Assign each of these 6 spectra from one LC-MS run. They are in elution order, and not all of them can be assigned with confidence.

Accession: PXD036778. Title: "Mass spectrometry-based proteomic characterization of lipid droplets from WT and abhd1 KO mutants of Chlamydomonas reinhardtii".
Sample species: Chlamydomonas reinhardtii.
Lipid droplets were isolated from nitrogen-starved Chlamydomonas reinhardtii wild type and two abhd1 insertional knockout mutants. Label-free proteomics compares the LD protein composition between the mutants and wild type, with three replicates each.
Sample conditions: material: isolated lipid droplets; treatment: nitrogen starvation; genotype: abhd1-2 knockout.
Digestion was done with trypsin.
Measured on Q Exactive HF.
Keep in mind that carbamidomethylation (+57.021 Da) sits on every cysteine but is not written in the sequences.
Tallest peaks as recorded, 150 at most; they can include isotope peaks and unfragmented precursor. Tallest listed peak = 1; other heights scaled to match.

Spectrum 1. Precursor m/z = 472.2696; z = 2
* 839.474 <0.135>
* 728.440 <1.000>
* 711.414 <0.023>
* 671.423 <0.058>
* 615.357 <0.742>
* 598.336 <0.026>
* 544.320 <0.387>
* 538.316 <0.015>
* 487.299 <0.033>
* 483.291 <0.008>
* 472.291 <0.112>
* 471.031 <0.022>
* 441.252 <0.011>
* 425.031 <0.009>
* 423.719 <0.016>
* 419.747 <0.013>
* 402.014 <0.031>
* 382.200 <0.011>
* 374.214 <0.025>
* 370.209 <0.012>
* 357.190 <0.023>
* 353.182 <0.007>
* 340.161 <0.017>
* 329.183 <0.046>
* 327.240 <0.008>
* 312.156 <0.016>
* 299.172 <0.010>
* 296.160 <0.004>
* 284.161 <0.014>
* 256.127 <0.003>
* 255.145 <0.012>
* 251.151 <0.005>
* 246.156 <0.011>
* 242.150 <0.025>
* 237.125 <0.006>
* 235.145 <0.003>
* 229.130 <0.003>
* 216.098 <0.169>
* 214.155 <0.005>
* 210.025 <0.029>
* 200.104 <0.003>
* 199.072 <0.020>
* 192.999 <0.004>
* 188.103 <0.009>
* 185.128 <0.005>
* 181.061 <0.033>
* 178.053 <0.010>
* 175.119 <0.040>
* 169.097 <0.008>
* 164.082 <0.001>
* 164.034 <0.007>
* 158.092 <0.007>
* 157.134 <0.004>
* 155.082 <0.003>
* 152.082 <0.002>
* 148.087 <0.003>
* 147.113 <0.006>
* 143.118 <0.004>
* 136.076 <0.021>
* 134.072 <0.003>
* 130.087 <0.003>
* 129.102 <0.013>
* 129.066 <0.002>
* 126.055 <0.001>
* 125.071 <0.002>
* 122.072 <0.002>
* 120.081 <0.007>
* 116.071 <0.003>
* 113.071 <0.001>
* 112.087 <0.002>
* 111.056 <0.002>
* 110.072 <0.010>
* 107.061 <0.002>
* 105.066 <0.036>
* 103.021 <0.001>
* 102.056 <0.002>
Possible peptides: {"SQLQQLAR": 0.80}
Marked peaks: 112.09 [R-NH3 immonium]; 157.13 [LA-CO internal]; 158.09 [y_1-NH3+]; 175.12 [y_1+]; 185.13 [LA internal]; 188.10 [a_2+]; 199.07 [b_2-NH3+]; 214.16 [QL-CO internal]; 216.10 [b_2+]; 229.13 [y_2-NH3+]; 242.15 [QL internal]; 246.16 [y_2+]; 312.16 [b_3-NH3+]; 329.18 [b_3+]; 370.21 [QLQ internal]; 483.29 [LQQL internal]; 487.30 [y_4+]; 598.34 [y_5-NH3+]; 615.36 [y_5+]; 711.41 [y_6-NH3+]; 728.44 [y_6+]; 839.47 [y_7-NH3+]

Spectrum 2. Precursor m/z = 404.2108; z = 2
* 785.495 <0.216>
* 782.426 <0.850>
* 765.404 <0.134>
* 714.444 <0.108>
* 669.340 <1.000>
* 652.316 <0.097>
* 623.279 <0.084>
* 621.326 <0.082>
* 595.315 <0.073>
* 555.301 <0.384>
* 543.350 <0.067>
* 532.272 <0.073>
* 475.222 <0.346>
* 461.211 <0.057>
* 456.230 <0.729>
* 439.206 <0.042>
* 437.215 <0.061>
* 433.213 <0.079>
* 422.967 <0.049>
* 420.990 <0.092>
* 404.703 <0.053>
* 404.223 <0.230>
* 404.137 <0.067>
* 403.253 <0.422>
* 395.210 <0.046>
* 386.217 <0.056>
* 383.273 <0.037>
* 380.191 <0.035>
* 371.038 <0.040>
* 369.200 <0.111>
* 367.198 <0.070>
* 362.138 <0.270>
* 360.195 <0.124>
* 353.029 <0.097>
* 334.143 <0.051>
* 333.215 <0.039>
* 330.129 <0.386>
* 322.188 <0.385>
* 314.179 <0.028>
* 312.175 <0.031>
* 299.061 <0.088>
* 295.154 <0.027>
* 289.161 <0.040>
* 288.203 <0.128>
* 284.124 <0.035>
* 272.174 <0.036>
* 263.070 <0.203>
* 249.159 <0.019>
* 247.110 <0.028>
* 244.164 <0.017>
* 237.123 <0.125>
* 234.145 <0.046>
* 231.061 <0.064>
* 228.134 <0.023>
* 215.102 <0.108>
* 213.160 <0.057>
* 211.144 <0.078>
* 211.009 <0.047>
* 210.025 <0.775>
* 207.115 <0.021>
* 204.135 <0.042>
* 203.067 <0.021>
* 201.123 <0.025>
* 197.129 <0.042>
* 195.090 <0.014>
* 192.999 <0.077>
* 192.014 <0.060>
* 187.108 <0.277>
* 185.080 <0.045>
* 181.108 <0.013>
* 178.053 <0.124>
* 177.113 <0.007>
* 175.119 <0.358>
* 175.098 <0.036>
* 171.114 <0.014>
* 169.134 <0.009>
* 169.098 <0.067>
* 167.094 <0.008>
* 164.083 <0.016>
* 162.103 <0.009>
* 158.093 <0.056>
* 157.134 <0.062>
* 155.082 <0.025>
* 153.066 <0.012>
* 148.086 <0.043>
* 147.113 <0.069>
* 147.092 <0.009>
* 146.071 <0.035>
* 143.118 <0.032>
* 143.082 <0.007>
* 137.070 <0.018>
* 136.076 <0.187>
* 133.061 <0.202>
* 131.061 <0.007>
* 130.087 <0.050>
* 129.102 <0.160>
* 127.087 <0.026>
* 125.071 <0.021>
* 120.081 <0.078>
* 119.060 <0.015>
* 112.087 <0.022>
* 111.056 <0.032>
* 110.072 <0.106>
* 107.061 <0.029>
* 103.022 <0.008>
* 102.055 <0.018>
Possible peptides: not identified
Some peaks fit a peptide that may have been co-isolated: VDDVINVSGHR, 3+, precursor 404.21. Ions: 175.12 [y_1+]; 215.10 [b_2+]; 330.13 [b_3+]; 369.20 [y_3+]; 456.23 [y_4+]; 555.30 [y_5+]; 669.34 [y_6+]; 782.43 [y_7+]

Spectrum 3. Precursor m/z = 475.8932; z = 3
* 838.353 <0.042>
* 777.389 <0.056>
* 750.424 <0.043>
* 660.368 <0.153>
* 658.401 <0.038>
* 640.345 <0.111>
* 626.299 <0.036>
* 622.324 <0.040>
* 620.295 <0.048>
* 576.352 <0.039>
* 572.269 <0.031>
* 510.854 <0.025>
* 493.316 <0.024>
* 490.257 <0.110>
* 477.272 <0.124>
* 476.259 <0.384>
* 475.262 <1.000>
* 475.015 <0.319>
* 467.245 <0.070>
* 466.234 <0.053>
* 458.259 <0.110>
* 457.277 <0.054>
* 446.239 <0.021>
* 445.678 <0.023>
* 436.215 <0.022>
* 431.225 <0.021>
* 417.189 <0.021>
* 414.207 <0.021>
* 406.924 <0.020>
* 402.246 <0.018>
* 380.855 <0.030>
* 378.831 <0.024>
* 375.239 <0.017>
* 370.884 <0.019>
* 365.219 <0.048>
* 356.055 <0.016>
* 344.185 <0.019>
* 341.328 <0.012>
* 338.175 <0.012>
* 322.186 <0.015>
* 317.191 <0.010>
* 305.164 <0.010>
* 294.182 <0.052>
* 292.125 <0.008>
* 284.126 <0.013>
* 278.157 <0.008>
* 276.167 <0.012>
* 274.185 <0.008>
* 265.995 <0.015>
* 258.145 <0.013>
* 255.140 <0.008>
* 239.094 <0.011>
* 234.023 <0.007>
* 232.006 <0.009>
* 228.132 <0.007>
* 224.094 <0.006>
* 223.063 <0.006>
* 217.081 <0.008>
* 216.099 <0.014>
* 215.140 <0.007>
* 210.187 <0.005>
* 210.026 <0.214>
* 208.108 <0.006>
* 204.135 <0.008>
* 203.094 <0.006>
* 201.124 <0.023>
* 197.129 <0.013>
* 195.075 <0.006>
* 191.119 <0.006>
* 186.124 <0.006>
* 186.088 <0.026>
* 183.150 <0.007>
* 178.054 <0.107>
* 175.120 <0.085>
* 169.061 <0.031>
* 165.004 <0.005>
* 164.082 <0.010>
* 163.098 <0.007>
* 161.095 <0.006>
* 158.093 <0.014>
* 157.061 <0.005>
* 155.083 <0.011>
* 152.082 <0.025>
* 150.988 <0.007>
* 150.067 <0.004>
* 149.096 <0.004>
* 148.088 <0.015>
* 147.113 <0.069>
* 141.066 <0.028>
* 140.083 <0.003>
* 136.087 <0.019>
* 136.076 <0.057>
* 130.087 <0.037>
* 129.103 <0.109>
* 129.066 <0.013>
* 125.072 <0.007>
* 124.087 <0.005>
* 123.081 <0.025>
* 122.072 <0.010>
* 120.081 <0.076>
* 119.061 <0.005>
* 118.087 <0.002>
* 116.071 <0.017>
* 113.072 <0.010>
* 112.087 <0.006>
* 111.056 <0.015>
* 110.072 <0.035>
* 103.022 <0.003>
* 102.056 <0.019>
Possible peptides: {"ANNEEDLM[Oxidation]KAFK": 0.75}
Marked peaks: 102.06 [E immonium]; 120.08 [F immonium]; 129.10 [y_1-H2O+]; 130.09 [y_1-NH3+]; 147.11 [y_1+]; 158.09 [a_2+]; 169.06 [b_2-NH3+]; 186.09 [b_2+]; 294.18 [y_2+]; 365.22 [y_3+]; 493.32 [y_4+]; 576.35 [y_5-CH4SO+]; 640.35 [y_5+]

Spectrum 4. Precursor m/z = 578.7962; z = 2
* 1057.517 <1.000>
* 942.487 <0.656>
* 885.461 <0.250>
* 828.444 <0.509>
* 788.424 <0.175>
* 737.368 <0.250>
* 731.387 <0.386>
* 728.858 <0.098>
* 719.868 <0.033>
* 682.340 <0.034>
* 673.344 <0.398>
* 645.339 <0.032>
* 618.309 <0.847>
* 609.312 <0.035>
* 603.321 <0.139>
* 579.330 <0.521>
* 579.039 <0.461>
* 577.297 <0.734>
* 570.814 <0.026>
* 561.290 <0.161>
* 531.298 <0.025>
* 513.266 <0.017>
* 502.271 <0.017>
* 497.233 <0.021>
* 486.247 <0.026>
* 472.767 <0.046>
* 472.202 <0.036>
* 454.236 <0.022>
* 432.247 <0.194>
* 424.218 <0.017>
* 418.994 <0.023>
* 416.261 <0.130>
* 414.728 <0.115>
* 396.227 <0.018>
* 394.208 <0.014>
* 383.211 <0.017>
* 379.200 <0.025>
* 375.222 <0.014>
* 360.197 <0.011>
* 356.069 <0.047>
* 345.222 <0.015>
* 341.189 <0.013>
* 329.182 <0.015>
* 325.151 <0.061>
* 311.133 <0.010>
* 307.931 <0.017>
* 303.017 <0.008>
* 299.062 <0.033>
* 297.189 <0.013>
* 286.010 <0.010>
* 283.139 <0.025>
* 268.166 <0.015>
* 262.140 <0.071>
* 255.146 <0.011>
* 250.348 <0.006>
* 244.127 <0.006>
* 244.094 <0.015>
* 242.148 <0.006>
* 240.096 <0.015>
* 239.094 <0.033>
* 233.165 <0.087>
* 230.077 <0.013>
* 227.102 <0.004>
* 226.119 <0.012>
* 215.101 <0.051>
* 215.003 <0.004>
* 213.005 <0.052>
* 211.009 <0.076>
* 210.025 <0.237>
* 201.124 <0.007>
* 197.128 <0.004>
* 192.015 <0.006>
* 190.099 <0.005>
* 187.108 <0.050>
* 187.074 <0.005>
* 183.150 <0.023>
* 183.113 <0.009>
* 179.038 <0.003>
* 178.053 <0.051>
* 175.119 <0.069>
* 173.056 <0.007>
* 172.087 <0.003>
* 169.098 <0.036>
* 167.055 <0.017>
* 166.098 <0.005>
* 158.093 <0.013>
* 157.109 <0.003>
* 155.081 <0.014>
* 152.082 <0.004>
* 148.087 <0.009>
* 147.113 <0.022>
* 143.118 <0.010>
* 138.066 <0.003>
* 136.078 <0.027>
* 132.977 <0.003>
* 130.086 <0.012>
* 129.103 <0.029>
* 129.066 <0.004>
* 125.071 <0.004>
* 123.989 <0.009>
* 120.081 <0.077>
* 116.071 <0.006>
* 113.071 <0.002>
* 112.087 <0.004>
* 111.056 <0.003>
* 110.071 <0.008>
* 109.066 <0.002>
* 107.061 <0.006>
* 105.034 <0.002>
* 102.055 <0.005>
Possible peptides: unidentified

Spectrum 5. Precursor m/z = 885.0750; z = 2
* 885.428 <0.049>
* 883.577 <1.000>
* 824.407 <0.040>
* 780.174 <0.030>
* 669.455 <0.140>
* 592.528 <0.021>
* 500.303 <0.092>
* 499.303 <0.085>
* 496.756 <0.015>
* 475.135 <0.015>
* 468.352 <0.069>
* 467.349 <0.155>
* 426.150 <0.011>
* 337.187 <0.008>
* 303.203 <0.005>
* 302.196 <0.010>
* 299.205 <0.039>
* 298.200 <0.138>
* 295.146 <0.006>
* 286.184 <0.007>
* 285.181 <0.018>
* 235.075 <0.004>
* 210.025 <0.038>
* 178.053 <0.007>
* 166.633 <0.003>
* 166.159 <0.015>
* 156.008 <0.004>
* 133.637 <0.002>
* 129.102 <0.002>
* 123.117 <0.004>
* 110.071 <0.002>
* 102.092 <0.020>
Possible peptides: unknown

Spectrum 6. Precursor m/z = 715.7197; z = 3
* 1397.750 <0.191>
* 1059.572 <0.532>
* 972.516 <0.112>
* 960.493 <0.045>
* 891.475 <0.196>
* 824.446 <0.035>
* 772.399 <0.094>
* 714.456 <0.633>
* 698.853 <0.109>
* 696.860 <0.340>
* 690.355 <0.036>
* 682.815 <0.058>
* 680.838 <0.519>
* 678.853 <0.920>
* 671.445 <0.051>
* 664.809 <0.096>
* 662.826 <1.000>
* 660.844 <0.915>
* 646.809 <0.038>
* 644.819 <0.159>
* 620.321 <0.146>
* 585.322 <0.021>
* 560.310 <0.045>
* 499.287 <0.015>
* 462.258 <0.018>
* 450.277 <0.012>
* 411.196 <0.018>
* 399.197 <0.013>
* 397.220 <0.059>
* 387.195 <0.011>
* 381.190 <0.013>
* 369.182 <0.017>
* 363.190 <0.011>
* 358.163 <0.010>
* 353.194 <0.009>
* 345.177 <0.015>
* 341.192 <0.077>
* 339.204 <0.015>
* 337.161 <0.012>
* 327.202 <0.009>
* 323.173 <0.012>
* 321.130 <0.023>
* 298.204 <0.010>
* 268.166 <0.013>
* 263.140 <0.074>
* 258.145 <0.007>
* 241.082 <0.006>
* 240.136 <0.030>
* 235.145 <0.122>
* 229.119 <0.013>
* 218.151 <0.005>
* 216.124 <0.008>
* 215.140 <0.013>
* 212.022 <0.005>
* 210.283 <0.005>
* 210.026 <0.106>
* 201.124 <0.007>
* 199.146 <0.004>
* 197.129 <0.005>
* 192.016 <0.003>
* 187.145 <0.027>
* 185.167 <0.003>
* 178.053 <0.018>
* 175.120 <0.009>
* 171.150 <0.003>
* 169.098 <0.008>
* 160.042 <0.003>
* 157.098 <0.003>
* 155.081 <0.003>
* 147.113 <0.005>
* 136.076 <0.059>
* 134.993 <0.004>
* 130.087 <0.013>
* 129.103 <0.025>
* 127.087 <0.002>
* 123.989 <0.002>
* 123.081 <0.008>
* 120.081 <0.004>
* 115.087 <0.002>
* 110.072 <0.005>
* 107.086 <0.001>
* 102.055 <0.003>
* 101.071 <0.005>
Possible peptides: {"YVVEEKPLQPAATVSAVESK": 0.90}
Elemental formula: C96H157N23O32
Precursor mass error: +0.4 ppm
Backbone bonds with an ion: 8 of 19
Protein match: Protein kinase domain-containing protein (CHLRE_17g734250v5, A0A2K3CR86)
Order not shown by the fragments: Y1-V2, V3-K6, P7-Q9, P10-A11, A12-V14, S15-A16, E18-S19
Marked peaks: 101.07 [Q immonium]; 102.06 [E immonium]; 129.10 [y_1-H2O+]; 130.09 [y_1-NH3+]; 136.08 [Y immonium]; 147.11 [y_1+]; 235.15 [a_2+]; 240.14 [PAA internal]; 258.15 [y_5-H2O++]; 263.14 [b_2+]; 339.20 [PLQ internal]; 345.18 [y_3-H2O+]; 358.16 [VEE internal]; 363.19 [y_3+]; 462.26 [y_4+]; 585.32 [y_12-H2O++]; 620.32 [y_6+]; 891.48 [y_9+]; 1059.57 [y_11+]; 1397.75 [y_14+]